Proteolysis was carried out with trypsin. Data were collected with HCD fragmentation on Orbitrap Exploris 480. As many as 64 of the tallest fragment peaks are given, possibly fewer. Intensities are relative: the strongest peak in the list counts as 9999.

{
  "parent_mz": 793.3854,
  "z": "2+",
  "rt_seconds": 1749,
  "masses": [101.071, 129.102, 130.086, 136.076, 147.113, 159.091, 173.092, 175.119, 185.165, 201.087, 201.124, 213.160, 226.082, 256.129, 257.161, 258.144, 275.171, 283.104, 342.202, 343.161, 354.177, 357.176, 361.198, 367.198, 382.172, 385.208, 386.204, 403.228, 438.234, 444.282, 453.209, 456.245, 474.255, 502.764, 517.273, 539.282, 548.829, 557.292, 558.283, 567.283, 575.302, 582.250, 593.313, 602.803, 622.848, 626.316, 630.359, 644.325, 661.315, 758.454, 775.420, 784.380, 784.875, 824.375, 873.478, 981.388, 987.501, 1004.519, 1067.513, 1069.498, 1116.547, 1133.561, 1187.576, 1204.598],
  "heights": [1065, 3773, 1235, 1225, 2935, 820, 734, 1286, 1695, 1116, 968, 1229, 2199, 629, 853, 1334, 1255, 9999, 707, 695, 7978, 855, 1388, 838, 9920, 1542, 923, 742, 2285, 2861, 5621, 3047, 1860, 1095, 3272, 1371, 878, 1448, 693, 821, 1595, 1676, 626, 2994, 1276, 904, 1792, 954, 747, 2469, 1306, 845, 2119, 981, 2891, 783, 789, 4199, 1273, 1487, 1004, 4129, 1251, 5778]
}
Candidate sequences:
1) AN[Ammonia-loss]GGVAEMDKINQQK (70%)
Neutral mass: 1584.756 Da
Peak annotations:
101.071 Imm-Q
129.102 y1-H2O
130.086 y1-NH3
147.113 y1
173.092 internal AE-CO
201.087 internal AE
226.082 b3
257.161 y2-H2O
258.144 y2-NH3
275.171 y2
283.104 b4
354.177 a5
357.176 internal GVAE
382.172 b5
386.204 y3-NH3
403.228 y3
453.209 b6
502.764 y8++
517.273 y4
558.283 y9-H2O++
567.283 y9++
582.250 b7
602.803 y10++
630.359 y5
758.454 y6
784.380 prec-H2O++
784.875 prec-NH3++
873.478 y7
987.501 y8-NH3
1004.519 y8
1069.498 b11
1133.561 y9
1187.576 y10-NH3
1204.598 y10